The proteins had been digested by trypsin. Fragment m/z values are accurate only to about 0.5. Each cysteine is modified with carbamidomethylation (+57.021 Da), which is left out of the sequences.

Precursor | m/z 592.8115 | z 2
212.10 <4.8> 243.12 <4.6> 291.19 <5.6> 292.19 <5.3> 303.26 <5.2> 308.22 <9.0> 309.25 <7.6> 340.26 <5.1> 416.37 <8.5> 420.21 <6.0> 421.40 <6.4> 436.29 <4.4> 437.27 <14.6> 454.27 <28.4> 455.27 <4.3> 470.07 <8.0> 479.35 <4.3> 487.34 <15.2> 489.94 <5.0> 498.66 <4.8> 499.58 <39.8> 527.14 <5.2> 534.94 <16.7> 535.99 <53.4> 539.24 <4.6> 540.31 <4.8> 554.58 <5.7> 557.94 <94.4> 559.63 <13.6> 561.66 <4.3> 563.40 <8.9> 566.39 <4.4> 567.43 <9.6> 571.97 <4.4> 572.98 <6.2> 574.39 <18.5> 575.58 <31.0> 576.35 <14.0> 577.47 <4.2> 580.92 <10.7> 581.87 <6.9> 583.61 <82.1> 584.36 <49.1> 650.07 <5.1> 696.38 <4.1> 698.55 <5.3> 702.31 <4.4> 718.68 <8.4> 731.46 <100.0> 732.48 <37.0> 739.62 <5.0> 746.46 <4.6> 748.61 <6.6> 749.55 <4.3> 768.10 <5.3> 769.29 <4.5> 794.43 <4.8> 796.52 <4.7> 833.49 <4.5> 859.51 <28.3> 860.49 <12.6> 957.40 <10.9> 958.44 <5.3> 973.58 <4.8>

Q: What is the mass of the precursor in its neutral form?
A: 1183.608 Da, i.e. (m/z − 1.00728) × 2.

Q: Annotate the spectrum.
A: 303.26 [y2 +QR], 416.37 [y3 +I], 563.40 [y4 +F], 731.46 [y6 +PA], 859.51 [y7 +Q], 973.58 [y8 +N], 487.34 [y8^2+], 535.99 [y9^2+ +P], 212.10 [b2 +NP], 454.27 [b4 +NQ], 308.22 [b3-H2O], 436.29 [b4-H2O], 437.27 [b4-NH3], 583.61 [prec-H2O^2+], 455.27 [b4 M+1], 732.48 [y6 M+1], 860.49 [y7 M+1]

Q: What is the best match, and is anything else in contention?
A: NPNQPAFIQR [very strong, 99%]

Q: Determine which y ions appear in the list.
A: y2, y3, y4, y6, y7, y8 and y9.